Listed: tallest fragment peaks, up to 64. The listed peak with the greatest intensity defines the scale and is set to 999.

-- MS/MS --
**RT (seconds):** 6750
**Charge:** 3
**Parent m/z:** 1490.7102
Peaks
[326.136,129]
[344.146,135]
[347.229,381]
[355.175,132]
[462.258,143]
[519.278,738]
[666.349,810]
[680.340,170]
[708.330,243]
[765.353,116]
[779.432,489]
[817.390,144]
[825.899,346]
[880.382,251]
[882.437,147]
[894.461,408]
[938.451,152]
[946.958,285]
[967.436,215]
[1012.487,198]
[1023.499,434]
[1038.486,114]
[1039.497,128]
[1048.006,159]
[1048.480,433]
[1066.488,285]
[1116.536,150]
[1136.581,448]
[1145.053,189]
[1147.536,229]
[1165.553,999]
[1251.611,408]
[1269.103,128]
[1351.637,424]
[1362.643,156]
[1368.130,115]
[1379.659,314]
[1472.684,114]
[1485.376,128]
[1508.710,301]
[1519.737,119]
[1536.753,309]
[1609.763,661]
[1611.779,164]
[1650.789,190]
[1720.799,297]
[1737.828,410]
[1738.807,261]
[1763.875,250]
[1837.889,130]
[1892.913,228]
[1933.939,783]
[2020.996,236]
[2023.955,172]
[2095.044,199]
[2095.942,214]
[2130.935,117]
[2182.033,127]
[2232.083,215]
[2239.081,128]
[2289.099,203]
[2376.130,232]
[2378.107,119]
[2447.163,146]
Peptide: EVDINHGDSVVWK(cam)NIEMASGPNSPVQTEQDIEDIFGDSLK
Confidence in the match: 90%
Chemical formula: C192H297N51O70S; Calculated monoisotopic mass: 4469.0969 Da; Intensity explained: 90%; Protein match: Egg-specific protein (693022, Q17219); Species: Bombyx mori; Precursor neutral mass: 4469.109 Da; Residues the ladder does not order: E1-D3, I4-H6, S9-V10, P21-N22, P24-V25, S38-K40
Fragment annotation: y3 at 347.229, y4 at 462.258, y5 at 519.278, y6 at 666.349, y7 at 779.432, y8 at 894.461, y9 at 1023.499, y10 at 1136.581, y11 at 1251.611, y12 at 1379.659, y13 at 1508.710, y14 at 1609.763, y15 at 1737.828, y17 at 1933.939, y18 at 2020.996, y20 at 2232.083, y20^2 at 1116.536, y21 at 2289.099, y21^2 at 1145.053, y22 at 2376.130, y23 at 2447.163, b3 at 344.146, b6 at 708.330, b7 at 765.353, b8 at 880.382, b10 at 1066.488, b11 at 1165.553, b12 at 1351.637, b13 at 1536.753, b14 at 1650.789, b14^2 at 825.899, b15 at 1763.875, b15^2 at 882.437, b16 at 1892.913, b16^2 at 946.958, b17 at 2023.955, b17^2 at 1012.487, b18^2 at 1048.006, b19 at 2182.033, b20 at 2239.081, b23^2 at 1269.103, y12-NH3 at 1362.643, y15-NH3 at 1720.799, b3-H2O at 326.136, b10-H2O at 1048.480, b11-H2O at 1147.536, b13-NH3 at 1519.737, b14-NH3^2 at 817.390, b16-NH3^2 at 938.451, b18-NH3^2 at 1039.497, b27-H2O^2 at 1472.684, a6 at 680.340, a10 at 1038.486

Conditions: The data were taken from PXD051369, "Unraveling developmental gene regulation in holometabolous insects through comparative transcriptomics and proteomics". The material is from Bombyx mori. Conditions of this sample: material: whole animal; time: egg, freshly laid (white); stage: egg. Digested with trypsin. Acquisition details: instrument Orbitrap Exploris 480, fragmentation HCD.